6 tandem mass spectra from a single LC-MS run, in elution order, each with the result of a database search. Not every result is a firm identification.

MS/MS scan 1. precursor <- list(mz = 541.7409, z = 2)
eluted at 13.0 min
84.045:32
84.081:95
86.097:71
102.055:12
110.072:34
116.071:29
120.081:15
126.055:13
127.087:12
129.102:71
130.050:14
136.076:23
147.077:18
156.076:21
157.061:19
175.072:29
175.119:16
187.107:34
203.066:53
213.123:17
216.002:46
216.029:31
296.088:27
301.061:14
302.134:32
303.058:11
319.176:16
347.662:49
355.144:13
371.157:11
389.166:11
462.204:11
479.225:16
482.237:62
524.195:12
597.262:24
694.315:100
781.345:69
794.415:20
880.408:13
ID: SDVSPDGSYR
Match probability: 0.99
Alternatives: none found
Modifications: none
Matched peaks: y1 at 175.119; y4 at 482.237; y5 at 597.262; y6 at 694.315; y6++ at 347.662; y7 at 781.345; y8 at 880.408; b2 at 203.066; b3 at 302.134; b4 at 389.166; b4-H2O at 371.157; a2 at 175.072; int(VS) at 187.107; Imm-Y at 136.076

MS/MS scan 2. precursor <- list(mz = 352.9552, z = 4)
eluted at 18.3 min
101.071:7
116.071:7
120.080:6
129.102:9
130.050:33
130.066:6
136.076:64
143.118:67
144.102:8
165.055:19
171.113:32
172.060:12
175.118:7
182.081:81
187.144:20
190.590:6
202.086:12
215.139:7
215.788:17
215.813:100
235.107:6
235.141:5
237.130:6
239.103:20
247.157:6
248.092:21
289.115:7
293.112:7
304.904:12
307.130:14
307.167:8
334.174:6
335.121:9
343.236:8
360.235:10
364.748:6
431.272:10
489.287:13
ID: not identified

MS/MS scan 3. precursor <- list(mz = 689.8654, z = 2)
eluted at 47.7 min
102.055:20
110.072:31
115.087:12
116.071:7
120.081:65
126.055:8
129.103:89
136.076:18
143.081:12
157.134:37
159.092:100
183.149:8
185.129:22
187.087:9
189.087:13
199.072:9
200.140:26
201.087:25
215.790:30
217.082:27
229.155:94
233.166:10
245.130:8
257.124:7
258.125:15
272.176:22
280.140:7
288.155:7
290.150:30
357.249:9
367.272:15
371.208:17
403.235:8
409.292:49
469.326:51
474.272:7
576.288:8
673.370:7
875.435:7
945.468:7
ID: AAFLAKLQTESEA
Match probability: 0.40
Alternatives: none found
Matched peaks: b2 at 143.081; b3 at 290.150; b4 at 403.235; b5 at 474.272; y2-H2O at 201.087; a2 at 115.087; Imm-E at 102.055; Imm-F at 120.081

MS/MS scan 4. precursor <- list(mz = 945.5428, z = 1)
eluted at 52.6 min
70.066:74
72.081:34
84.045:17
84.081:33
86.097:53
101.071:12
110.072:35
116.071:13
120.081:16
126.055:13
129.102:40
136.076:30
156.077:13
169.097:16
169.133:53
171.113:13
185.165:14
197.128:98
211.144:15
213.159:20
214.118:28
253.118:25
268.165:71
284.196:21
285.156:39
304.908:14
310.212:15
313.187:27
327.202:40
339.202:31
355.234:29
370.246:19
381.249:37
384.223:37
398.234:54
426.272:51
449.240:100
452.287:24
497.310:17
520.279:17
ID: LVAAAAPVAY
Match probability: 0.95
Alternatives: none found
Modifications: none
Matched peaks: y2 at 253.118; y4 at 449.240; y5 at 520.279; b2 at 213.159; b3 at 284.196; b4 at 355.234; b5 at 426.272; b6 at 497.310; a2 at 185.165; int(AAA) at 214.118; int(APV) at 268.165; int(AAAA) at 285.156; int(VAAA) at 313.187; int(AAPV) at 339.202; Imm-P at 70.066; Imm-V at 72.081; Imm-L/I at 86.097; Imm-Y at 136.076

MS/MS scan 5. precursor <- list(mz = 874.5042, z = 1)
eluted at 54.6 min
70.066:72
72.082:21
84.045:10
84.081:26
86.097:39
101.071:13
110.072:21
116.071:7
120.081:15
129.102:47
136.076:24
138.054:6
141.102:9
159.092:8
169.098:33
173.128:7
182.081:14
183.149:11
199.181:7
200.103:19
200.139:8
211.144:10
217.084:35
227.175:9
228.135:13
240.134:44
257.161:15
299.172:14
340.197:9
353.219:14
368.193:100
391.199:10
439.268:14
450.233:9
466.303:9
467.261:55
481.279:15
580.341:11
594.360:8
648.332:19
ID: LLPAAQVY
Match probability: 0.85
Alternatives: none found
Modifications: none
Matched peaks: y1 at 182.081; y6 at 648.332; b2 at 227.175; b5 at 466.303; b6 at 594.360; y3-H2O at 391.199; a2 at 199.181; int(PAA) at 240.134; int(AQV) at 299.172; int(LPAA) at 353.219; int(PAAQ) at 368.193; int(PAAQV) at 467.261; Imm-P at 70.066; Imm-V at 72.082; Imm-Q-NH3 at 84.045; Imm-L/I at 86.097; Imm-Q at 101.071; Imm-Y at 136.076

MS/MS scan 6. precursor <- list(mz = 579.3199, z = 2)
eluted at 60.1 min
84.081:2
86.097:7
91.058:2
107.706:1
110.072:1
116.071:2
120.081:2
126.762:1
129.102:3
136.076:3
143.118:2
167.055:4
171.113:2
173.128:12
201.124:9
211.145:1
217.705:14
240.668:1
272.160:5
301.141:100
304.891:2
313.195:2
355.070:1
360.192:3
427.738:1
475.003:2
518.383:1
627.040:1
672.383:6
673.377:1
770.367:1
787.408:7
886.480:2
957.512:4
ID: SIAVDGVRPPF
Match probability: 0.95
Alternatives: none found
Modifications: none
Matched peaks: y3 at 360.192; y6 at 672.383; y7 at 787.408; y8 at 886.480; y9 at 957.512; b2 at 201.124; b3 at 272.160; a2 at 173.128; Imm-L/I at 86.097; Imm-F at 120.081

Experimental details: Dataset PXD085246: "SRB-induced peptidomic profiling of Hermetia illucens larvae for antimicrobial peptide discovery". Organism(s): Hermetia illucens. Experimental condition: material: whole larvae; time: fifth-instar larvae, 24 h after challenge; treatment: untreated control; extract: 8 M urea lysate, ultrafiltration filtrate (peptides). These are peptides measured without any protease digest. These are HCD spectra acquired on Q Exactive HF-X.